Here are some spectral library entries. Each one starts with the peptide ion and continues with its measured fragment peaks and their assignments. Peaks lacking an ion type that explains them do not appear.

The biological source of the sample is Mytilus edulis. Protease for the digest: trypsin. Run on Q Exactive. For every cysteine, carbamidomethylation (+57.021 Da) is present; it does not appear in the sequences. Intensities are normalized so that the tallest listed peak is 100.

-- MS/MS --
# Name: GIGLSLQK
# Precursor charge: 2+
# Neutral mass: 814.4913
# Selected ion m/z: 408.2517
#m/z;relative abundance;label
60.045;1;immonium S
84.045;3;immonium Q-NH3
84.081;7;immonium K-NH3
86.096;69;immonium L/I
101.071;4;immonium Q
129.102;8;y1-H2O+
130.086;4;y1-NH3+
143.117;100;a2+
147.112;7;y1+
171.112;15;b2+
173.127;3;int LS-CO
201.122;5;int LS
228.133;4;b3+
242.148;3;int LQ
257.159;5;y2-H2O+
258.143;20;y2-NH3+
275.170;9;y2+
286.176;1;y5-NH3++
329.181;2;int SLQ
371.227;2;y3-NH3+
388.252;5;y3+
458.262;1;y4-NH3+
475.284;11;y4+
588.367;2;y5+
628.364;2;y6-NH3+
645.389;32;y6+
Est. probability: 0.95
Next best: GLGLSLQK (prob. 0.05)

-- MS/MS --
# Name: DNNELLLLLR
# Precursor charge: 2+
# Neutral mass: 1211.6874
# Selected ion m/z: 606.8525
#m/z;relative abundance;label
84.045;11;immonium E-H2O
86.097;98;immonium L/I
87.055;11;immonium N
88.039;27;a1+
158.092;6;y1-NH3+
175.118;46;y1+
199.179;8;int LL-CO
212.065;7;b2-H2O+
227.174;23;int LL
230.077;25;b2+
244.091;9;int NE
288.202;23;y2+
327.091;7;b3-NH3+
401.286;25;y3+
473.160;8;b4+
514.369;58;y4+
627.454;100;y5+
740.538;86;y6+
869.577;24;y7+
983.628;22;y8+
Est. probability: 0.99